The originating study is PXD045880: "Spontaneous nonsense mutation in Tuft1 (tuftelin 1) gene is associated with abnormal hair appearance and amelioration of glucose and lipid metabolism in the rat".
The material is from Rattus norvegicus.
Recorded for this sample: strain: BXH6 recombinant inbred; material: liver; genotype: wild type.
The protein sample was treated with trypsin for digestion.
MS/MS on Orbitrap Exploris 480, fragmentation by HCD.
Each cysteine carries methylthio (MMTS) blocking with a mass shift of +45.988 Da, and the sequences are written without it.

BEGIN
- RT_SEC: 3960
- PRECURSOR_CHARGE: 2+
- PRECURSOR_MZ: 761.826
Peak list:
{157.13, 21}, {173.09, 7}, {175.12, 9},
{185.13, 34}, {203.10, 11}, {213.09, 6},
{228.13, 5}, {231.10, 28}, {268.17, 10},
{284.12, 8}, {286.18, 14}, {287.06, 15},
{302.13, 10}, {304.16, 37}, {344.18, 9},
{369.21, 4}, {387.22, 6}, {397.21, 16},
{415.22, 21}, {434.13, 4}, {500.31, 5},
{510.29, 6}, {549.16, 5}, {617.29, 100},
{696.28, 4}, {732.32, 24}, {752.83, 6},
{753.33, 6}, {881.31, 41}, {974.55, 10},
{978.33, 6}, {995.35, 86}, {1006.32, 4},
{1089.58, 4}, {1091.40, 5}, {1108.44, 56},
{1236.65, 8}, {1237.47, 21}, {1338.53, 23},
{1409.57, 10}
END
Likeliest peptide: IATELNCDPTDER 0.90
Modifications: only the fixed ones
Formula: C60H99N17O25S2
Bonds covered: 10 of 12
Protein: Kynureninase (Kynu, P70712)
Taxon: Rattus norvegicus
Precursor neutral mass: 1521.637 Da
Residues the ladder does not order: P9-D11
Labelled peaks: y5 617.29 | y8 995.35 | y9 1108.44 | y7 881.31 | y2 304.16 | b2 185.13 | int. TE 231.10 | y6 732.32 | y11 1338.53 | a2 157.13 | b4 415.22 | b4-H2O 397.21 | b3 286.18 | int. TE-CO 203.10 | b3-H2O 268.17 | y12 1409.57 | int. ATE 302.13 | int. TEL 344.18 | y1 175.12 | int. ATE-H2O 284.12 | int. AT 173.09 | y8-NH3 978.33 | precursor-H2O(2+) isotope 753.33 | precursor-H2O(2+) 752.83 | a4 387.22 | int. DP 213.09 | b5-H2O 510.29 | int. LN 228.13 | y9-NH3 1091.40 | y12-H2O(2+) 696.28